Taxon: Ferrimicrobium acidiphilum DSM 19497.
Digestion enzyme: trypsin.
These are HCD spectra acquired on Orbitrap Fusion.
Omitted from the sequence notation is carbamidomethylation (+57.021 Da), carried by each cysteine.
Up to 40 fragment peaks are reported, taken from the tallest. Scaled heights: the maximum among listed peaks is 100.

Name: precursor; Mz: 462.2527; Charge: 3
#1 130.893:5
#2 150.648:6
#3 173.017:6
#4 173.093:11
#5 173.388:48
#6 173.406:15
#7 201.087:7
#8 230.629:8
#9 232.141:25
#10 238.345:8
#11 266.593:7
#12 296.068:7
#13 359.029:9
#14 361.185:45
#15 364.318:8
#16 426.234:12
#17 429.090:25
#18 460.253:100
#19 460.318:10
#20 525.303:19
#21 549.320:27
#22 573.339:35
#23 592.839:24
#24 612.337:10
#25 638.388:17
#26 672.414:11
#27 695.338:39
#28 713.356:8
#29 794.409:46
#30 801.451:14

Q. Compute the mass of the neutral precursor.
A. A neutral mass of 1383.736 Da follows from (m/z − 1.00728) × 3.

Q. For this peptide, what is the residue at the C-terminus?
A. That is arginine (R).

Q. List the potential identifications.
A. EASPAKEVIVEGR - almost certain

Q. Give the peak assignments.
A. 173.093 -> a2, 201.087 -> b2, 230.629 -> y4++, 232.141 -> y2, 361.185 -> y3, 426.234 -> internal PAKE, 460.253 -> y4, 525.303 -> internal PAKEV, 549.320 -> y10++, 573.339 -> y5, 592.839 -> y11++, 638.388 -> internal PAKEVI, 672.414 -> y6, 695.338 -> b7-H2O, 713.356 -> b7, 794.409 -> b8-H2O, 801.451 -> y7

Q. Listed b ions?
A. b2 and b7.

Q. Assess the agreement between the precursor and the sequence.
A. Against the calculated m/z of 462.2525, the error is +0.3 ppm.

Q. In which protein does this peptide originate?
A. Uncharacterized protein (FEAC_02160, A0A0D8FY12), residues 248 to 260.

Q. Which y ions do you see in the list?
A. y2, y3, y4, y5, y6, y7, y10 and y11.